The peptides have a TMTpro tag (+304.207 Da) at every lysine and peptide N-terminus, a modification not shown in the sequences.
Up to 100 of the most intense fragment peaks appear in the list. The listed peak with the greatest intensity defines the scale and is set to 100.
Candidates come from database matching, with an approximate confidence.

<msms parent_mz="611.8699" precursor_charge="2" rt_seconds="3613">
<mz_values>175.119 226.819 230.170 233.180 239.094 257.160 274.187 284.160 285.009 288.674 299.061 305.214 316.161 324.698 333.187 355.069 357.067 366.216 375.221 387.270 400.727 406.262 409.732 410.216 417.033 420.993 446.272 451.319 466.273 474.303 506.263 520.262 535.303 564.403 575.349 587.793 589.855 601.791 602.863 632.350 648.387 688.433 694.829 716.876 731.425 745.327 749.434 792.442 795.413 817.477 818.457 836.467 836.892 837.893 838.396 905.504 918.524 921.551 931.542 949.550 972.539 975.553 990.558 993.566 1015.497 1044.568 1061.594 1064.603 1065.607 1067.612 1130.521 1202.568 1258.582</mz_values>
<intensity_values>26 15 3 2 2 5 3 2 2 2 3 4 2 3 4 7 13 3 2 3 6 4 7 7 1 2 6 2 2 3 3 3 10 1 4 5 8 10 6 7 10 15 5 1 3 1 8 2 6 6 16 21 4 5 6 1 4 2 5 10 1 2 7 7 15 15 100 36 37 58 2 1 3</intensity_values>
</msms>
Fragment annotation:
175.119: y1
274.187: y2
387.270: y3
474.303: y4
575.349: y5
688.433: y6
817.477: y7
406.262: b1
535.303: b2
648.387: b3
749.434: b4
836.467: b5
949.550: b6
257.160: y2-NH3
400.727: y7-NH3++
731.425: b4-H2O
818.457: b5-H2O
931.542: b6-H2O
921.551: a6
602.863: precursor-H2O++
305.214: cleaved tag
Candidates, best first:
* TELTSIVR (0.99)
Mods: only the fixed ones
Chemical formula: C47[13C]7H96N12[15N]2O17
Monoisotopic mass: 1221.7253 Da
Explained intensity: 28%
Bonds covered: 7 of 7
Measured neutral mass: 1221.725 Da
Order taken from the database: none
Probably mixed in: RDQDGYYWITGR, 3+, precursor 611.98. Ions: y3 333.187, y4 446.272, y5 632.350, y6 795.413, y8 1015.497, y9 1130.521, b7 1202.568, y10 1258.582

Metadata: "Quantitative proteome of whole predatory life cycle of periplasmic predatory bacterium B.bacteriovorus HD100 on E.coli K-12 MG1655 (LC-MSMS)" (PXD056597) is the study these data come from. Sample source (organism): Bdellovibrio bacteriovorus HD100. Sample details: strain: HD100 and K-12 MG1655; material: cell pellet; genotype: wild type; medium: Ca/HEPES buffer. Proteolysis was carried out with trypsin. The experiment used Orbitrap Fusion Lumos as its mass spectrometer.